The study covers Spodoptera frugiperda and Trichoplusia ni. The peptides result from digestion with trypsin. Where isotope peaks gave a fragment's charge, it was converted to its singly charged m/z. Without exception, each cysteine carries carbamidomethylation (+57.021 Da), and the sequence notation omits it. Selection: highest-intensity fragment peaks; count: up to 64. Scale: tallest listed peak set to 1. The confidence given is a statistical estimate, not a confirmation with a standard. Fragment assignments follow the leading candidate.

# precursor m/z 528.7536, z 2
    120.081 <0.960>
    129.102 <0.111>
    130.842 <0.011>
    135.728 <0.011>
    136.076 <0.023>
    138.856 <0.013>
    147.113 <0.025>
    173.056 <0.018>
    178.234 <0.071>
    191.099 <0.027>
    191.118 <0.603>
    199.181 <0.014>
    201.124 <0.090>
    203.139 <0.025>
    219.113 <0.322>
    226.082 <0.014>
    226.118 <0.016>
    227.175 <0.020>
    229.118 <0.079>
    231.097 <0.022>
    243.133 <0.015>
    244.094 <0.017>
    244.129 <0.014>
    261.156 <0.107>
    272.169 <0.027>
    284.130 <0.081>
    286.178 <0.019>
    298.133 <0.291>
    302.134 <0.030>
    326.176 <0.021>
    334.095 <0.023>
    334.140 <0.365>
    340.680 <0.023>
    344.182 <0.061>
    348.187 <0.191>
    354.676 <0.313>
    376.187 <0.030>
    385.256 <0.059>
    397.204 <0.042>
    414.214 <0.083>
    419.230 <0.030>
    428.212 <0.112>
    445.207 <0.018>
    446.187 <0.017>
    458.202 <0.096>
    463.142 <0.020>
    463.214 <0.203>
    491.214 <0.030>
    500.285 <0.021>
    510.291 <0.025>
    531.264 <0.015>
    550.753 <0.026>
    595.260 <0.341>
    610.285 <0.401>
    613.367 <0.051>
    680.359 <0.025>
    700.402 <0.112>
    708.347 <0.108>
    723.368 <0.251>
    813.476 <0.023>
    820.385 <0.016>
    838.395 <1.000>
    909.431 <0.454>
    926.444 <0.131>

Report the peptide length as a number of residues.
Residues: 9.

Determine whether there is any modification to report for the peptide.
No, there is none to report.

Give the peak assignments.
147.113 (y(1)), 261.156 (y(2)), 348.187 (y(3)), 463.214 (y(4)), 610.285 (y(5)), 723.368 (y(6)), 838.395 (y(7)), 909.431 (y(8)), 219.113 (b(2)), 334.140 (b(3)), 129.102 (y(1)-H2O), 244.129 (y(2)-NH3), 445.207 (y(4)-H2O), 446.187 (y(4)-NH3), 820.385 (y(7)-H2O), 191.118 (a(2)), 201.124 (DL-CO internal), 229.118 (DL internal), 376.187 (DLF internal), 491.214 (DLFD internal), 120.081 (Imm-F)

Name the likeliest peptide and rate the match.
1. FADLFDSNK - almost certain, 99%

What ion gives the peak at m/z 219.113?
What appears at m/z 219.113 is b(2), namely the first 2 residues (FA), charge 1+.

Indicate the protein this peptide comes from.
Uncharacterized protein LOC118267707 isoform X1 (LOC118267707, A0A9R0D2E9, Spodoptera frugiperda), residues 2353 to 2361 (other genes whose proteins hold it: 2).

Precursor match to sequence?
The calculated m/z equals 528.7535; accordingly, the error equals +0.3 ppm.